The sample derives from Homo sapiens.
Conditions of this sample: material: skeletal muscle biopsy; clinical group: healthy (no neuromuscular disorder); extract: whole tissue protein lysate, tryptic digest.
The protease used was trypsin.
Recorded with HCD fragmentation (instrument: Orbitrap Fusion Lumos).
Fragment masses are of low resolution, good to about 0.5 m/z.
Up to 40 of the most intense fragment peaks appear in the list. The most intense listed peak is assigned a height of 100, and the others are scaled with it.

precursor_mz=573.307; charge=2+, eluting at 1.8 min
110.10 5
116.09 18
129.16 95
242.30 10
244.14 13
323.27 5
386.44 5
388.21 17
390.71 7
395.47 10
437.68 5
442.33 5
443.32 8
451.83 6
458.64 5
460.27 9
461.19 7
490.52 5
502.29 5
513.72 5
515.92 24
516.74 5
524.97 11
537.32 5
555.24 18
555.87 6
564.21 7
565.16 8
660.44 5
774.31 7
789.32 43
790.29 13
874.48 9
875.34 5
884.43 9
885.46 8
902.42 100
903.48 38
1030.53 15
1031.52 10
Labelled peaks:
mz,ion
789.32,y6
395.47,y6 2+
242.30,b2
660.44,b5
884.43,b7
129.16,y1-H2O
564.21,parent-H2O 2+
565.16,parent-NH3 2+
110.10,imm. H
790.29,y6 M+1
First choice: KLDFRSHDK [98%]
Modifications: none
Chemical formula: C50H80N16O15
Theoretical neutral mass: 1144.5989 Da
Intensity explained: 35%
Bonds covered: 4 of 8
Protein match: Very large A-kinase anchor protein (CRYBG3, Q68DQ2)
Protein positions: 569-577
Protein's organism: Homo sapiens
Stretches of unproven order: K1-L2, F4-R5, S6-H7, D8-K9